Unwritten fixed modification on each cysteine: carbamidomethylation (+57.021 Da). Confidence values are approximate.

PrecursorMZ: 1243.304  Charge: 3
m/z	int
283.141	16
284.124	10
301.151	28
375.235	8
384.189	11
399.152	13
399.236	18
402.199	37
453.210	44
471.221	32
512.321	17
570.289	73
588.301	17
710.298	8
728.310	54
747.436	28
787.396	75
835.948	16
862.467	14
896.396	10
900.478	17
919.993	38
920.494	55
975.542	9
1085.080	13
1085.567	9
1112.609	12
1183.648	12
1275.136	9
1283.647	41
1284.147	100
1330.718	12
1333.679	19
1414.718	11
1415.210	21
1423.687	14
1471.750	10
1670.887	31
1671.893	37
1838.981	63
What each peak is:
mz,ion
375.235,y3 +LSR
747.436,y7
862.467,y8 +D
975.542,y9 +L
1112.609,y10 +H
1183.648,y11 +A
1670.887,y16
835.948,y16^2
1838.981,y18 +PA
919.993,y18^2
1283.647,y25^2
1414.718,y27^2 +YV
301.151,b3 +[Carbamyl]-GSI
402.199,b4 +T
588.301,b6 +SV
787.396,b8 +QA
900.478,b9 +I
1275.136,y25-17^2
283.141,b3-18
384.189,b4-18
471.221,b5-18
570.289,b6-18
284.124,PAD internal
399.152,PADD internal
920.494,y18^2+i
1284.147,y25^2+i
1415.210,y27^2+i
1671.893,y16+i
Ranked matches:
- [Carbamyl]-GSITSVQAIYVPADDLTDPAPATAFAHLDATTVLSR - low, 40%
- something else - low, 60%

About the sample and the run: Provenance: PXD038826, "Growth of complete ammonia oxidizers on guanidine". This sample is of Candidatus Nitrospira inopinata origin. Digest: trypsin. The instrument in this experiment was Q Exactive HF; ions were fragmented by HCD.